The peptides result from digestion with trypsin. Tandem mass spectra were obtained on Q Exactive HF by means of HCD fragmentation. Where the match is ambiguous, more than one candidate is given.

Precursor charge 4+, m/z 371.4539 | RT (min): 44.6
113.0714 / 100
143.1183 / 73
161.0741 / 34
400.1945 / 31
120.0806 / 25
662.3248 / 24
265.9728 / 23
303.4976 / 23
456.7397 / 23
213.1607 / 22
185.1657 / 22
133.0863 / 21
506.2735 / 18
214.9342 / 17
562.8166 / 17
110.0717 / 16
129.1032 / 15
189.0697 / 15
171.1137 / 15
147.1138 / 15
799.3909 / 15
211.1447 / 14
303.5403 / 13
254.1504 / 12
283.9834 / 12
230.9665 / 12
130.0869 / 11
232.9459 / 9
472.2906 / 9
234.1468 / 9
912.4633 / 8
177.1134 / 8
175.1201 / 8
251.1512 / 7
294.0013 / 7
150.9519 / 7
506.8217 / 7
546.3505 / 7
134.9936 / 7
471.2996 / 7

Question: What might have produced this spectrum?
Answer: GMGLIVLHSGHFSK
P(correct): 99%

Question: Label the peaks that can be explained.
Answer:
- imm. H, 110.0717
- imm. F, 120.0806
- y1-H2O, 129.1032
- y1-NH3, 130.0869
- y1, 147.1138
- a2, 161.0741
- b2, 189.0697
- y2, 234.1468
- y7 2+, 400.1945
- y8 2+, 456.7397
- y9 2+, 506.2735
- y10 2+, 562.8166
- y6, 662.3248
- y7, 799.3909
- y8, 912.4633

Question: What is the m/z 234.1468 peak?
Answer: m/z: 234.1468 | Ion: y2 | Description: the last 2 residues (SK), charge 1+

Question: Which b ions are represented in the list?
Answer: b2.